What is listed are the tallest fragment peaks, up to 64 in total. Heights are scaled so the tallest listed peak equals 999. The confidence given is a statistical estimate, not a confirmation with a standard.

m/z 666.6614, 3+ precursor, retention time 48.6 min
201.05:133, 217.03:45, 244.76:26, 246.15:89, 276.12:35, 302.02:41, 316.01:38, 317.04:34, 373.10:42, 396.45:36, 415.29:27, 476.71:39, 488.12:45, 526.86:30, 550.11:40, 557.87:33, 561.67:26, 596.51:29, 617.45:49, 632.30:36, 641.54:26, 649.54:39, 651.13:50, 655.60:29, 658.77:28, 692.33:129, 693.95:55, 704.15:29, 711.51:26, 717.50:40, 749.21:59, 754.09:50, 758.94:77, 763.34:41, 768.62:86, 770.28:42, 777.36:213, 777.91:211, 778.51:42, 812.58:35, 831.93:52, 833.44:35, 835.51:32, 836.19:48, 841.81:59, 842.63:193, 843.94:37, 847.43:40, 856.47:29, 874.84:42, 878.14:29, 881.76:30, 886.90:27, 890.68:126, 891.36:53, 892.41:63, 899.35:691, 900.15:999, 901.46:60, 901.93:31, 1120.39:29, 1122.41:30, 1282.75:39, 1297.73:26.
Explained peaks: no ion series assigned
Best hit: no reliable match
Measured neutral mass: 1996.962 Da

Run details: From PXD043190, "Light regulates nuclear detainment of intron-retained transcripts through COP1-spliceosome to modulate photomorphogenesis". The sample comes from Arabidopsis thaliana. Conditions of this sample: genotype: DCS5 overexpression (YFP tag); treatment: immunoprecipitation bait DCS5 (YFP tag). Digest: trypsin. Acquisition details: instrument Orbitrap Fusion, fragmentation HCD. Expect fragment mass errors of up to 0.5 m/z.